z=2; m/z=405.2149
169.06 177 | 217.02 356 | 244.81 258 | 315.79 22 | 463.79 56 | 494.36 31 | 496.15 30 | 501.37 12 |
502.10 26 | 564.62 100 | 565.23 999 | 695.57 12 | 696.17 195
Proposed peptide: IMAEFAK, very high, 98%
Modifications: none | Molecular formula: C37H60N8O10S | Precursor error: -0.1 ppm | Cleavages seen: 3 of 6 | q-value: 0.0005 | Protein's organism: Trichococcus patagoniensis | Precursor neutral mass: 808.415 Da
Fragment matches:
217.02  a2
244.81  b2
315.79  b3
494.36  y4
565.23  y5
696.17  y6

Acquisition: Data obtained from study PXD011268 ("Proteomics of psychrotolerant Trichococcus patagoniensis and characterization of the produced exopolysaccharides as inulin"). The specimen is from Trichococcus patagoniensis. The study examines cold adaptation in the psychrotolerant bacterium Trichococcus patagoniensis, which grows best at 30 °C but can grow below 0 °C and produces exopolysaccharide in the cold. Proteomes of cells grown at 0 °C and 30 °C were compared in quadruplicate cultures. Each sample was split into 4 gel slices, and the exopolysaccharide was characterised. Sample conditions: strain: DSM 18806T; material: cells; treatment: growth at 30 °C; extract: French press lysate, in-gel tryptic digest; fraction: gel slice d. Digested with trypsin. Recorded with CID fragmentation (instrument: LTQ Orbitrap). Fragment tolerance: 0.5 m/z.